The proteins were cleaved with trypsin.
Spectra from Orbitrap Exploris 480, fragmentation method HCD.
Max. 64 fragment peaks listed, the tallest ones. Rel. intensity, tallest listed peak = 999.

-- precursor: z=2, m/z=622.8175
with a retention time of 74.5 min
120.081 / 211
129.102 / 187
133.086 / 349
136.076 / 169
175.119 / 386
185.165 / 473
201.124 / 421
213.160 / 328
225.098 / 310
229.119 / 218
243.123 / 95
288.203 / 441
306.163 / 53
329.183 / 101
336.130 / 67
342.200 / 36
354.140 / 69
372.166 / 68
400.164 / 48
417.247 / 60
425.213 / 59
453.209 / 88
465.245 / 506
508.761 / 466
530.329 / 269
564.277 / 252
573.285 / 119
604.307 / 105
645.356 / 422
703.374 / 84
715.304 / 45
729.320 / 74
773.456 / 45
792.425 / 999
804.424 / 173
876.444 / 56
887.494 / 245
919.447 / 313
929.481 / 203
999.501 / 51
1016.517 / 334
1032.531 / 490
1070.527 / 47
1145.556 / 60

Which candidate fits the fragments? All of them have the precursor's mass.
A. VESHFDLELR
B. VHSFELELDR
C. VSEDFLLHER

Option A, VESHFDLELR.

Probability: 0.99
Assignments: y1 +R = 175.12, y2 +L = 288.20, y3 +E = 417.25, y4 +L = 530.33, y5 +D = 645.36, y6 +F = 792.43, y7 +H = 929.48, y7(2+) = 465.25, y8 +S = 1016.52, y8(2+) = 508.76, y9 +E = 1145.56, y9(2+) = 573.29, b2 +VE = 229.12, b4 +SH = 453.21, b6 +FD = 715.30, y9-H2O(2+) = 564.28, a2 = 201.12, a4 = 425.21, int(SH) = 225.10, int(ESH-H2O) = 336.13, int(ESH) = 354.14, int(SHF) = 372.17, int(HFD) = 400.16, imm. F = 120.08